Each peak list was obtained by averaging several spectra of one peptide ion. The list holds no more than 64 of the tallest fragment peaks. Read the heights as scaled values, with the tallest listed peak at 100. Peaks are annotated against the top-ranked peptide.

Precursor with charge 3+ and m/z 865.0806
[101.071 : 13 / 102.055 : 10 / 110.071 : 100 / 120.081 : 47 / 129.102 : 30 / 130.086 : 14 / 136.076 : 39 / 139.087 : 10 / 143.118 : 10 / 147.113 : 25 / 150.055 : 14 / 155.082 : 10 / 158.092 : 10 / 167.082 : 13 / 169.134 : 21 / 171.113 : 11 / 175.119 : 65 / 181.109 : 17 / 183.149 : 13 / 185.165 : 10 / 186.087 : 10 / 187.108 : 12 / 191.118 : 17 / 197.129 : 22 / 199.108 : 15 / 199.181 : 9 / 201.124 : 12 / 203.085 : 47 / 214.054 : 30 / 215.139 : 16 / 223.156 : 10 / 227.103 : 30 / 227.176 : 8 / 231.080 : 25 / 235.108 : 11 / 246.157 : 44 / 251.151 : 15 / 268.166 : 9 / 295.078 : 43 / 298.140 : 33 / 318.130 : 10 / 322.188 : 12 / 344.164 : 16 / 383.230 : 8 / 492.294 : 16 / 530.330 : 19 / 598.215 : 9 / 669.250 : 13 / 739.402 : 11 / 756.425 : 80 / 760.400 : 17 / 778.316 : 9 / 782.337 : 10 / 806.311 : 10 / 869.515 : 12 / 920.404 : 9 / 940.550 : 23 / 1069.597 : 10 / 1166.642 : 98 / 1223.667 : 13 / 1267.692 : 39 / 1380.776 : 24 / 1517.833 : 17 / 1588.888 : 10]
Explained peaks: 175.119: y1 +R; 530.330: y4 +LLE; 756.425: y6 +PE; 869.515: y7 +I; 940.550: y8 +A; 1069.597: y9 +E; 1166.642: y10 +P; 1267.692: y11 +T; 1380.776: y12 +L; 1517.833: y13 +H; 295.078: b2 +M[Oxidation]M[Oxidation]; 158.092: y1-NH3; 739.402: y6-NH3; 231.080: b2-CH4SO; 344.164: b3-CH4SO; 171.113: TP-CO internal; 197.129: LT-H2O internal; 199.108: TP internal; 199.181: LL-CO internal; 215.139: LT internal; 223.156: HL-CO internal; 227.103: PE internal; 227.176: LL internal; 251.151: HL internal; 298.140: PEA internal; 322.188: AHL internal; 102.055: imm. E; 110.071: imm. H
Rank 1: M[Oxidation]M[Oxidation]IDEDTHAHLTPEAIPELLER (almost certain, 99%)
Formula: C110H177N29O39S2; Calculated mass: 2592.2200 Da; Matched intensity: 56%; Cleavages seen: 11 of 21; From protein: NADH-quinone oxidoreductase subunit E (nuoE, P0AFD1); Location: 143-164; Protein's organism: Escherichia coli; Order not fixed by the main ion series: I3-A9, P17-E18, L19-E21

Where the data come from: organism=Escherichia coli. For these spectra the fragmentation method was HCD.